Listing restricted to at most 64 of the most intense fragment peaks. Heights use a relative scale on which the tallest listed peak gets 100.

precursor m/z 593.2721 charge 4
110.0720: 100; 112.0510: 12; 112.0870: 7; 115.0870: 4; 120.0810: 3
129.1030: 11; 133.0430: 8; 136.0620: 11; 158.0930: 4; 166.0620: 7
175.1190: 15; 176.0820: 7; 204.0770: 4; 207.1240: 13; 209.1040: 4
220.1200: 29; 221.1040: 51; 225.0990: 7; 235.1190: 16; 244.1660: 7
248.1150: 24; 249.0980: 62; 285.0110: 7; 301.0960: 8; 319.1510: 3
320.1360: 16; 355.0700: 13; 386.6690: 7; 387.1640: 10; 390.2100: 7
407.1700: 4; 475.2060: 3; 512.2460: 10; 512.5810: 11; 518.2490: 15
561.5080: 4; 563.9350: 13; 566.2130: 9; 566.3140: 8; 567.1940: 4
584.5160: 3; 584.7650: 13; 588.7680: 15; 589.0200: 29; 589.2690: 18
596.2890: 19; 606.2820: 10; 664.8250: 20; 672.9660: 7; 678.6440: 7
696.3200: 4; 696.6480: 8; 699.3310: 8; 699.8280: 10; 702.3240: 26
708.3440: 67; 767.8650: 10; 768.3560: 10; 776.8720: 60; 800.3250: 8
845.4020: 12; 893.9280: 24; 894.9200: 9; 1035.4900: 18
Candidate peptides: {"QHASC[+57.0215]PHHSHRPGQFSETNR": "very strong"}
Modified residues: carbamidomethylation on C5
Molecular formula: C97H144N38O31S
Precursor mass error: +0.5 ppm
Explained intensity: 73%
Backbone bonds with an ion: 12 of 19
Neutral mass: 2369.059 Da
Residues whose order the peaks leave open: Q1-H2, S4-C5, P12-F15, S16-E17, T18-N19
Fragment matches: imm(H) 110.07; y12²⁺ 708.34; b2-NH3 249.10; y13²⁺ 776.87; parent-NH3⁴⁺ 589.02; y18³⁺ 702.32; b2-H2O 248.12; y15²⁺ 893.93; y11²⁺ 664.83; y10²⁺ 596.29; parent-NH3⁴⁺+i 589.27; y9 1035.49; b3-NH3 320.14; int(PH) 235.12; y9²⁺ 518.25; parent-H2O⁴⁺ 588.77; y1 175.12; int(PH-CO) 207.12; y14³⁺ 563.94; y14²⁺ 845.40; y5 606.28; y13-NH3²⁺ 768.36; y13-H2O²⁺ 767.87; y12-NH3²⁺ 699.83; b5-H2O 566.21; b7-H2O 800.33; imm(C(cam)) 133.04; y12-H2O²⁺ 699.33; y3 390.21; int(HS) 225.10; y17³⁺ 678.64; imm(R-NH3) 112.09; b5-NH3 567.19; y1-NH3 158.09; int(HA) 209.10; b4-NH3 407.17; imm(F) 120.08; b3-H2O 319.15

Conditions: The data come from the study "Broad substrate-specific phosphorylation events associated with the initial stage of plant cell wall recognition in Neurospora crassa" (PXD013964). Sample source (organism): Neurospora crassa. Experimental condition: strain: FGSC 2489; genotype: wild type; medium: Vogel's salts, pre-grown on 2% sucrose; treatment: cellobiose; dose: 0.5%; time: 2 minute. Digestion protease: trypsin. The mass spectrometer used for acquisition was Q Exactive.